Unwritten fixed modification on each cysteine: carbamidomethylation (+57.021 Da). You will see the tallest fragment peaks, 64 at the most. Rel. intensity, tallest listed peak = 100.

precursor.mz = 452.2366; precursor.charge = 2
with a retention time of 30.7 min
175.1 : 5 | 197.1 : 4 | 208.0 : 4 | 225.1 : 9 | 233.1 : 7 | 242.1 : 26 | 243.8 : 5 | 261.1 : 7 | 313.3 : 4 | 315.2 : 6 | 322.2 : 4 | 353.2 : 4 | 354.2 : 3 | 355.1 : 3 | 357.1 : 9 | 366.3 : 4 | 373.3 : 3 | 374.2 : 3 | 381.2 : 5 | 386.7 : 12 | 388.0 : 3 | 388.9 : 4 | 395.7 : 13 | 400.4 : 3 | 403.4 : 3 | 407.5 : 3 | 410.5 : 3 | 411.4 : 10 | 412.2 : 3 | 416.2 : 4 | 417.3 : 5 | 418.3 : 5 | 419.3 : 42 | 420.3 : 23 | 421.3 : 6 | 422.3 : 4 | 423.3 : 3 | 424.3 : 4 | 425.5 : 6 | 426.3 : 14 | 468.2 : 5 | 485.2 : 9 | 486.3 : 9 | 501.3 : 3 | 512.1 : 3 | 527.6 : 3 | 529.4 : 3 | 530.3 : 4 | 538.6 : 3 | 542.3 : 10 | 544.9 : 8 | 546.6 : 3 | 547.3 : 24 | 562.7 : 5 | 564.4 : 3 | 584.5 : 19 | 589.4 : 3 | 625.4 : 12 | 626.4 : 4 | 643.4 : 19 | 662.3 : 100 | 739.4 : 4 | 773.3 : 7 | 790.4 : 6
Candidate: LQDQPFR
Confidence: 99%
Modifications: none
Molecular formula: C40H62N12O12
Calculated monoisotopic mass: 902.4610 Da
Precursor error: -2.6 ppm
Intensity explained: 49%
Residues whose order the peaks leave open: none
Peak labels:
y5 662.3
y3 419.3
b2 242.1
y4 547.3
y6^2+ 395.7
y6-H2O^2+ 386.7
b3 357.1
b4 485.2
b2-NH3 225.1
y6-NH3 773.3
y6 790.4
b4-NH3 468.2
y1 175.1
y2 322.2
y4-NH3 530.3

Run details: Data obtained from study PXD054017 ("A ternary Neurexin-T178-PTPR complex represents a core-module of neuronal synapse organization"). Species listed for the study: Mus musculus and Rattus norvegicus. The digestion used trypsin. Fragmentation: CID. Fragments were measured at unit resolution, so match them within 0.5 m/z.